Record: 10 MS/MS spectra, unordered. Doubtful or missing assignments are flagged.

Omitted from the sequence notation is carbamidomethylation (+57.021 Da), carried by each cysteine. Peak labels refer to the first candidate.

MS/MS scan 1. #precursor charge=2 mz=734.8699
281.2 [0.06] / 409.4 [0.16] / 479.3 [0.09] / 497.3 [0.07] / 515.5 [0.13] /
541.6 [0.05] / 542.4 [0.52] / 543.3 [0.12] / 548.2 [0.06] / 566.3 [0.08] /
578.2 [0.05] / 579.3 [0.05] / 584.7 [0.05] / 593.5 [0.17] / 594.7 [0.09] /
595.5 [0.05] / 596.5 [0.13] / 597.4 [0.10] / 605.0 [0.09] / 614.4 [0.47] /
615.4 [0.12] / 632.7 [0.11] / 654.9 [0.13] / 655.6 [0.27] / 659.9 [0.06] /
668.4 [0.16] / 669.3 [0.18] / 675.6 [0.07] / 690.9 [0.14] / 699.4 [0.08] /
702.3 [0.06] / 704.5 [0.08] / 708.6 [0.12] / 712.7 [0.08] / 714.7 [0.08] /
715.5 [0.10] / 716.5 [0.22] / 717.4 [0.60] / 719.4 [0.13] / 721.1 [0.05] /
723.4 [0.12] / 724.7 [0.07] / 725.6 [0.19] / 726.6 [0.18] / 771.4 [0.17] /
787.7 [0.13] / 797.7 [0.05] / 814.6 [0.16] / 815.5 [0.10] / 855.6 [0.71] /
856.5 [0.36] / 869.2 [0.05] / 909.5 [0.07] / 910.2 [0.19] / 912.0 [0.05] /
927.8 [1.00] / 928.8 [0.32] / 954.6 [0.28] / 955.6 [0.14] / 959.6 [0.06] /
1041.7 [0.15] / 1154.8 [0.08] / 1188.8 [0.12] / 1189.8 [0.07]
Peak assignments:
281.2: y2 +FD
542.4: y4 +NF
855.6: y7 +EAI
954.6: y8 +V
1154.8: y10 +SL
515.5: b5
614.4: b6 +V
814.6: b8 +EA
927.8: b9 +I
1041.7: b10 +N
1188.8: b11 +F
497.3: b5-H2O
596.5: b6-H2O
715.5: a7
543.3: y4 13C
615.4: b6 13C
815.5: b8 13C
856.5: y7 13C
928.8: b9 13C
955.6: y8 13C
1189.8: b11 13C
Ranking:
  SVQSLVEAINFFD (confidence 99%)
Precursor neutral mass: 1467.725 Da

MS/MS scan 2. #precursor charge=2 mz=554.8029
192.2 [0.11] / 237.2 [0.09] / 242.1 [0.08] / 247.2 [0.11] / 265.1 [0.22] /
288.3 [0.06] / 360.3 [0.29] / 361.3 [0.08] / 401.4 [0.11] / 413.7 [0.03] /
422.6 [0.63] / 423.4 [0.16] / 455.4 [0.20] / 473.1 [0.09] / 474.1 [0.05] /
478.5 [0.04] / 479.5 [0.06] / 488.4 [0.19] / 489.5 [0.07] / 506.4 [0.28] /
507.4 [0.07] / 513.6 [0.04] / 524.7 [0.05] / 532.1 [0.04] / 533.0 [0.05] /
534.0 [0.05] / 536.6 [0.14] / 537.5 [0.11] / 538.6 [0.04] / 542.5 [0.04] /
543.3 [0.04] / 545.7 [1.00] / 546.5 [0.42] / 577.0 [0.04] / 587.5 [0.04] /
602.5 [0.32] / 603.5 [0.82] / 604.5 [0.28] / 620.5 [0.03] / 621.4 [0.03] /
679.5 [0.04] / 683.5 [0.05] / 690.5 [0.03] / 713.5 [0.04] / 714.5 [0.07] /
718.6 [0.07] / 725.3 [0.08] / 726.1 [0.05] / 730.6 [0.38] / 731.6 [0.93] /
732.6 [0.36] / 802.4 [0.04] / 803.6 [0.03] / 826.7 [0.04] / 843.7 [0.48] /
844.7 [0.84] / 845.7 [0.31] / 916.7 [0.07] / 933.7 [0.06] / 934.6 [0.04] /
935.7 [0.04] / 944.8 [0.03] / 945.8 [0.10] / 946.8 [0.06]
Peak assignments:
288.3: y2 +LR
401.4: y3 +L
488.4: y4 +S
603.5: y5 +N(deam)
731.6: y6 +Q
844.7: y7 +I
945.8: y8 +T
265.1: b2 +YT
506.4: b4 +IQ
621.4: b5 +N(deam)
934.6: b8 +SLL
713.5: y6-H2O
714.5: y6-NH3
247.2: b2-H2O
360.3: b3-H2O
690.5: b6-H2O
916.7: b8-H2O
237.2: a2
545.7: parent-H2O^2
489.5: y4 13C
507.4: b4 13C
604.5: y5 13C
732.6: y6 13C
845.7: y7 13C
946.8: y8 13C
Ranking:
  YTIQN(deam)SLLR (confidence 95%)
  YTIQ(deam)NSLLR (confidence 5%)
Positional isomers that this scan does not fully resolve.
Precursor neutral mass: 1107.591 Da

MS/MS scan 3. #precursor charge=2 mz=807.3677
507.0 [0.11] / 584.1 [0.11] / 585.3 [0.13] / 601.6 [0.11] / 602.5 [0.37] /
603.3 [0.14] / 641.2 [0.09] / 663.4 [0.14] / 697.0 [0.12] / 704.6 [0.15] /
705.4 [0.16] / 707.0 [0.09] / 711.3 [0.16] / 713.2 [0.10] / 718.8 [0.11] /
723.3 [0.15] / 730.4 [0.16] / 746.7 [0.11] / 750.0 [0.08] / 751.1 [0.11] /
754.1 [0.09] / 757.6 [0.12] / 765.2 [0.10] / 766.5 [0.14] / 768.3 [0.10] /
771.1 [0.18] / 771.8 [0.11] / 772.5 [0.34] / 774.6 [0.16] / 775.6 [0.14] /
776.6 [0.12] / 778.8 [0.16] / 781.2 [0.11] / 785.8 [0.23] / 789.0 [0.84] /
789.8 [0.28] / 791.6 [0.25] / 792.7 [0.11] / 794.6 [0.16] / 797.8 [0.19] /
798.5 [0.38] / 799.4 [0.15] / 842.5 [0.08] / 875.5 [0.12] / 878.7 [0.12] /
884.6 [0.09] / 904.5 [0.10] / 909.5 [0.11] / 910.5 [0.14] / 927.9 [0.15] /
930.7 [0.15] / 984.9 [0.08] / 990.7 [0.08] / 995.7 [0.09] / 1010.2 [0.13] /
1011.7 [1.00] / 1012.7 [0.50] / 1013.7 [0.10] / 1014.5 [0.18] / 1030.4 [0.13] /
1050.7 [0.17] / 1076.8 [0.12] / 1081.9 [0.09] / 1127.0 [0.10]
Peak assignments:
730.4: y6
1011.7: y9 +PPS
602.5: b5
585.3: b5-NH3
603.3: b5 13C
1012.7: y9 13C
Ranking:
  WNDADPPSPSEEIR as its M+1 isotope (confidence 50%)
Precursor neutral mass: 1612.721 Da (M+1 peak)

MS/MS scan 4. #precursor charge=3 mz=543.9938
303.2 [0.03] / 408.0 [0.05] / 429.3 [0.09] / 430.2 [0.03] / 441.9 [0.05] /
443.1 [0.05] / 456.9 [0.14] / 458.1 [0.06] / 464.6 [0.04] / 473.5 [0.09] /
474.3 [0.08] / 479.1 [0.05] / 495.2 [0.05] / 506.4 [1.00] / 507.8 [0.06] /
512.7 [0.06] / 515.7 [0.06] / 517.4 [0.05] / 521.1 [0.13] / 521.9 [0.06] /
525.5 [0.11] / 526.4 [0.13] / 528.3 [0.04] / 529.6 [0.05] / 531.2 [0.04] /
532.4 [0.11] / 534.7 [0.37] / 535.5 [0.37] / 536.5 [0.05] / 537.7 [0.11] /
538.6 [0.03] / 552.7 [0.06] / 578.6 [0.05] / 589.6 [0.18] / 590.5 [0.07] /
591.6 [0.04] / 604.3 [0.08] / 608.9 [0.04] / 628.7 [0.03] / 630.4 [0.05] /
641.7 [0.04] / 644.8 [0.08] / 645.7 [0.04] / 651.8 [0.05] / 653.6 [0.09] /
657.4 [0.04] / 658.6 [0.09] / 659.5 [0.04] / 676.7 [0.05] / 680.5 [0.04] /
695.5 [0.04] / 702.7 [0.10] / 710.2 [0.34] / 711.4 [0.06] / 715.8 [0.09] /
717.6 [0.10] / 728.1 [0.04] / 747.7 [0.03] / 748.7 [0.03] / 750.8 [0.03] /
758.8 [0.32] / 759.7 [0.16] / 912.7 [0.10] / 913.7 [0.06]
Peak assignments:
702.7: y5
912.7: y7 +PL
456.9: y7^2
653.6: y10^2 +QHK
710.2: y11^2 +L
758.8: y12^2 +P
506.4: y12^3
717.6: b6
728.1: b12^2
644.8: y10-H2O^2
521.1: y8^2 or b9^2
913.7: y7 13C
Ranking:
  IPLQHKPLLDWIR as its M+1 isotope (confidence 99%)
Precursor neutral mass: 1628.960 Da (M+1 peak)

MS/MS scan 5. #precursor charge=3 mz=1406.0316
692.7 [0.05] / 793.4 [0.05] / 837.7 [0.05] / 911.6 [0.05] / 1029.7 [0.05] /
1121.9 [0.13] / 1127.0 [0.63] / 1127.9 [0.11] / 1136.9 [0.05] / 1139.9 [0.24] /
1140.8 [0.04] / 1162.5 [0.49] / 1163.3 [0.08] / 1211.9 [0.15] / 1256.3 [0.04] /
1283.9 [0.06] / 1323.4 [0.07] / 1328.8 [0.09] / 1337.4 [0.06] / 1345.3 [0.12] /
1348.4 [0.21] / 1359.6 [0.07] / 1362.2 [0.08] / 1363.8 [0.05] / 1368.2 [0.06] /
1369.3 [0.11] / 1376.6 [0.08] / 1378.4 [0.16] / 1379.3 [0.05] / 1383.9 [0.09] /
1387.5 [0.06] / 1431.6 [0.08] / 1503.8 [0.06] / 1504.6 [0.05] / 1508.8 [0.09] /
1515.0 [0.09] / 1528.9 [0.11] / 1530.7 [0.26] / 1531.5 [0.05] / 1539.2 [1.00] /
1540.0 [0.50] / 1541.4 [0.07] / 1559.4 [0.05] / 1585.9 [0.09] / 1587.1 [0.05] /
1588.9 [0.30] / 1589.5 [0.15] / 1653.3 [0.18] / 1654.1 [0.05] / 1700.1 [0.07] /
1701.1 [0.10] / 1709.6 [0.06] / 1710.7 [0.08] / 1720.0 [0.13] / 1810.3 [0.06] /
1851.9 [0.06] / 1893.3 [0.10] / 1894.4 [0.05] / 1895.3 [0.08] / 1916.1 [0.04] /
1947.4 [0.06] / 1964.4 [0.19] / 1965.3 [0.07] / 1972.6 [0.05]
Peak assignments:
1029.7: y8
1528.9: y13
1585.9: y14 +G
1701.1: y15 +N(deam)
1127.0: y21^2
1162.5: y22^2 +A
1539.2: y29^2
1588.9: y30^2 +V
911.6: b9
1139.9: b11 +EV
1893.3: b18
1964.4: b19 +A
837.7: y6-H2O
1530.7: y29-H2O^2
1121.9: b11-H2O
1947.4: b19-NH3
1653.3: y31^2 or a16
1140.8: b11 13C
1894.4: b18 13C
1965.3: b19 13C
Ranking:
  SSQPLSVVIEVPTNNDIVAPGAEVVN(deam)GPDDTASSQLEFYR (confidence 85%)
Precursor neutral mass: 4215.073 Da

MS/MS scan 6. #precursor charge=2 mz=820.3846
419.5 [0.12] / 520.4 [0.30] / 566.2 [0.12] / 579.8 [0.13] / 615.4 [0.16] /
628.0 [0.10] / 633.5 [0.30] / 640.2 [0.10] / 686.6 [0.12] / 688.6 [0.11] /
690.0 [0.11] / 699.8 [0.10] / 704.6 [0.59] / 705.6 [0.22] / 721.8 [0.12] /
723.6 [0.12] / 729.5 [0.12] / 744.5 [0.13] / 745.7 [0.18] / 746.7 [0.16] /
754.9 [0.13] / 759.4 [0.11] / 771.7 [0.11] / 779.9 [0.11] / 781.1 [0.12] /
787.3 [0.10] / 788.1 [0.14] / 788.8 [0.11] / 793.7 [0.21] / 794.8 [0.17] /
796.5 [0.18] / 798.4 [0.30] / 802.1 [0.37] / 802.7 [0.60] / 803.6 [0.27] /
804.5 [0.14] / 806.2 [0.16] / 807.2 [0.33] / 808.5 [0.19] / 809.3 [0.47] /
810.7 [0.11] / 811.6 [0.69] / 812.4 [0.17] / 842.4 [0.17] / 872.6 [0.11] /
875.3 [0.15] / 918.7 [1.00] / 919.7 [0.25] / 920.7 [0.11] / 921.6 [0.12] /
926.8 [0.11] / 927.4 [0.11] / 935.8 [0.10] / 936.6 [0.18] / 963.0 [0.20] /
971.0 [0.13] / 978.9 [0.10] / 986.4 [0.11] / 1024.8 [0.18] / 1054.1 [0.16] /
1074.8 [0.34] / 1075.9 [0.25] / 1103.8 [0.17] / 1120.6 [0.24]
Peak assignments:
419.5: y4
520.4: y5 +T
633.5: y6 +L
704.6: y7 +A
918.7: y9 +DV
1074.8: y11 +GV
566.2: b4
936.6: b8
1120.6: b10 +AL
686.6: y7-H2O
811.6: parent-H2O^2
705.6: y7 13C
919.7: y9 13C
1075.9: y11 13C
Ranking:
  MDEW(kyn)GVDVALTGSQK (confidence 85%)
Precursor neutral mass: 1638.755 Da

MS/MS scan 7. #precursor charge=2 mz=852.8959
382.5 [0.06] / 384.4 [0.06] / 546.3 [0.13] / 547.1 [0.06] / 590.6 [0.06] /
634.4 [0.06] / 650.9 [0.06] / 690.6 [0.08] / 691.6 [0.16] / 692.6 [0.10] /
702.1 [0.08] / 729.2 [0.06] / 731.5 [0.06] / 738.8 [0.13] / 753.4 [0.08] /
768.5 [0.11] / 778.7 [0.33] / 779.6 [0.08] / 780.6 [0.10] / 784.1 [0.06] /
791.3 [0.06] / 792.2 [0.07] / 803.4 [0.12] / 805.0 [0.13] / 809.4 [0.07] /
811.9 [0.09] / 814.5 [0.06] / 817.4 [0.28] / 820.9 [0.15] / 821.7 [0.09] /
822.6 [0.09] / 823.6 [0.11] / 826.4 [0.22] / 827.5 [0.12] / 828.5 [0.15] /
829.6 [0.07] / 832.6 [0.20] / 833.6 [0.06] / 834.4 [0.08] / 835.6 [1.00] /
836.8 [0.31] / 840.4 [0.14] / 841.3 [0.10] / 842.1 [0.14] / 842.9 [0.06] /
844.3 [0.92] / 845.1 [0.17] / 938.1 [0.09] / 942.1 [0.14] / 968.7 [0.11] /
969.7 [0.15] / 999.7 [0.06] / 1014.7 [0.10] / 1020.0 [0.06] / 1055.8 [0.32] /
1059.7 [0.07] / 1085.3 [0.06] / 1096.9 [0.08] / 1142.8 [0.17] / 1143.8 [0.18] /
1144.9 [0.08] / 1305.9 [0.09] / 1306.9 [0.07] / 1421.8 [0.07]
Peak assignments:
590.6: y5
691.6: y6 +T
778.7: y7 +S
968.7: y8 +W(kyn)
1055.8: y9 +S
1142.8: y10 +S
1305.9: y11 +Y
1014.7: b9
702.1: y12-H2O^2
382.5: b4-H2O
546.3: b5-NH3
844.3: parent-H2O^2
779.6: y7 13C
1306.9: y11 13C
Ranking:
  QGVDYSSW(kyn)STTNTVR (confidence 90%)
Precursor neutral mass: 1703.777 Da

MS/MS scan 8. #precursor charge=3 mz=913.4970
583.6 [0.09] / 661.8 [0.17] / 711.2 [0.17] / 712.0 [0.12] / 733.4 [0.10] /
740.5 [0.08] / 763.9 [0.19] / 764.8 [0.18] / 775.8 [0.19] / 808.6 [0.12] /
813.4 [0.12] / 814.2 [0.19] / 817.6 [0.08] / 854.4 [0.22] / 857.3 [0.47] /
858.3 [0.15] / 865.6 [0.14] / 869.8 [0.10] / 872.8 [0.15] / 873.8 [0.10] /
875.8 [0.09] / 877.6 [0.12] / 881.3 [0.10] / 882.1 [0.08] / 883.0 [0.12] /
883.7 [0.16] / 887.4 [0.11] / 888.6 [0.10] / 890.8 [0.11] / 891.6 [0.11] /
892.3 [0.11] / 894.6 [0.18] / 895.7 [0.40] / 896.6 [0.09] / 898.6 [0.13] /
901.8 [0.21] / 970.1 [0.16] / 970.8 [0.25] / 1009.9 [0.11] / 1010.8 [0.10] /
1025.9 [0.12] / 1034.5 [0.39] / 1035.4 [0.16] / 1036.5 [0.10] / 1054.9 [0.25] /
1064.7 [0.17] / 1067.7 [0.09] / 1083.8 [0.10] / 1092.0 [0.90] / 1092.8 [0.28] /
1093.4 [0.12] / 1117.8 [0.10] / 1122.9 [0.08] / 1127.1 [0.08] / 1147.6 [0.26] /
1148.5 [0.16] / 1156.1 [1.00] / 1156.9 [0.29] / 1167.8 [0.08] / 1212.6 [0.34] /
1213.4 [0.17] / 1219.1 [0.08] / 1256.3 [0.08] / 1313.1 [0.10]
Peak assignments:
711.2: y13^2
775.8: y14^2 +E
857.3: y15^2 +Y
970.1: y17^2 +II
1034.5: y18^2 +Q
1092.0: y19^2 +D
1156.1: y20^2 +Q
1212.6: y21^2 +L
1127.1: b21^2
740.5: y6-H2O
894.6: b9-H2O or y8-H2O
Ranking:
  LGGSLQDQIIYEVGVRPGPCLPLQK as its M+1 isotope (confidence 45%)
  LGGSLQDQIIYEVGVRPGPCLPLQ(deam)K (confidence 40%)
  LGGSLQDQ(deam)IIYEVGVRPGPCLPLQK (confidence 10%)
The extra dalton could be deamidation or an isotope peak.
Precursor neutral mass: 2737.469 Da (M+1 peak)

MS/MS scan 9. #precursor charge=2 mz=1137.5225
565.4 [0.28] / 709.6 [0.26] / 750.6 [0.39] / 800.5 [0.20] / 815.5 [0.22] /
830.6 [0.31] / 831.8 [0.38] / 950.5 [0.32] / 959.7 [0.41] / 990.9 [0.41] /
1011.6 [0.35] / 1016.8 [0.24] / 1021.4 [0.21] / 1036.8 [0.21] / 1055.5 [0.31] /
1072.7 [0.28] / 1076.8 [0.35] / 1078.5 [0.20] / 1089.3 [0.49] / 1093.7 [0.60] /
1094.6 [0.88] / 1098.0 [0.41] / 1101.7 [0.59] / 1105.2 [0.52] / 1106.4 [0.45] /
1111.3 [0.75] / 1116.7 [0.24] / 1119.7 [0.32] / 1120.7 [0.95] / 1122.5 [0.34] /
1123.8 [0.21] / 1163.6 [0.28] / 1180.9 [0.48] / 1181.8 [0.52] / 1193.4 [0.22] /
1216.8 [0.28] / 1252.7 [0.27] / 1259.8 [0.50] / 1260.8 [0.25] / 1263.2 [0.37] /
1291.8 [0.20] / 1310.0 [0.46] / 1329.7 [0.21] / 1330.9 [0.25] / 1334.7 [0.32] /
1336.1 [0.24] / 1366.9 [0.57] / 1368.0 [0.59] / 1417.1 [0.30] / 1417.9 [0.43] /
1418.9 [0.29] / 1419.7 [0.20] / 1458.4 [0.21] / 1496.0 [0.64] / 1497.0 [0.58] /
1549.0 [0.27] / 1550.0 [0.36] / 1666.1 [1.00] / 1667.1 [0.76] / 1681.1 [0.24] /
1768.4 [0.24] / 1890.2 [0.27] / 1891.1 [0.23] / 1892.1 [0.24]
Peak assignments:
565.4: y4
750.6: y6 +AN
1036.8: y9 +NTA
1093.7: y10 +G
1180.9: y11 +S
1366.9: y13 +DA
1496.0: y14 +E
1666.1: y16 +GL
1181.8: b11
1076.8: b10-H2O or y10-NH3
1163.6: b11-H2O or y11-NH3
1368.0: y13 13C
1497.0: y14 13C
1667.1: y16 13C
Ranking:
  SM(ox)NFIGLEDASGNTAANSLW(diox)K (confidence 40%)
Precursor neutral mass: 2273.030 Da

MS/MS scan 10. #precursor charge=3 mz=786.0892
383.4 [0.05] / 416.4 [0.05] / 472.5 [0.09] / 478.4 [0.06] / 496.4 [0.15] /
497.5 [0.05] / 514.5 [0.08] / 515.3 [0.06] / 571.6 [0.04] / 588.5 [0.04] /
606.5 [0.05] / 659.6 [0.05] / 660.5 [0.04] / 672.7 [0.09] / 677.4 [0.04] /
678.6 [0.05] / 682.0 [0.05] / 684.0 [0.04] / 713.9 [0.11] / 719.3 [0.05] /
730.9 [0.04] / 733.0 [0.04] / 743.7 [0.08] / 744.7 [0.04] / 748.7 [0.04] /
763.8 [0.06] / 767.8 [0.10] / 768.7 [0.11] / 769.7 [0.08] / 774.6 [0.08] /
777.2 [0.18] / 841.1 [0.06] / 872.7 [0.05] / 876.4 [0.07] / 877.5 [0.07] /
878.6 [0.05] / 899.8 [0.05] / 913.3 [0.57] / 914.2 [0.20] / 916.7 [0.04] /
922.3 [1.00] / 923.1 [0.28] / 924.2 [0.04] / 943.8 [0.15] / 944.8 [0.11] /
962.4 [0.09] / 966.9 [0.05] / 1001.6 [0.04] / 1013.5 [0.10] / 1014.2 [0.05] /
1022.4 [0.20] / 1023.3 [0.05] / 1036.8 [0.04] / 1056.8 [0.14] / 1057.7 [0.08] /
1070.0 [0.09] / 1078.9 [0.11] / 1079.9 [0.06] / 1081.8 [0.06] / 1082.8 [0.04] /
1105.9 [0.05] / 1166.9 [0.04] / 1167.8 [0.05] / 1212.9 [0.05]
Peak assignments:
416.4: y4
606.5: y5 +W(kyn)
677.4: y6 +A
877.5: y8 +EA
922.3: y18^2
1022.4: y20^2 +SI
1078.9: y21^2 +I
514.5: b5
496.4: b5-H2O
913.3: y18-H2O^2 or y18-NH3^2
1013.5: y20-NH3^2 or y20-H2O^2
497.5: b5-H2O 13C
878.6: y8 13C
Ranking:
  TVISIPNGPSELAVTEAAW(kyn)GLAR (confidence 40%)
Precursor neutral mass: 2355.246 Da

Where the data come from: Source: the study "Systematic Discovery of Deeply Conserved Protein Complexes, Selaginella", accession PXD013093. Species: Selaginella moellendorffii. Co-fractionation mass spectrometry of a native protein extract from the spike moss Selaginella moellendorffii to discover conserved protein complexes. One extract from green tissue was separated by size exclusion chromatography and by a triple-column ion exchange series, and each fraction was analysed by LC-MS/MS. The digest was prepared with trypsin. MS instrument: Orbitrap Fusion Lumos. Fragments were measured at unit resolution, so match them within 0.5 m/z.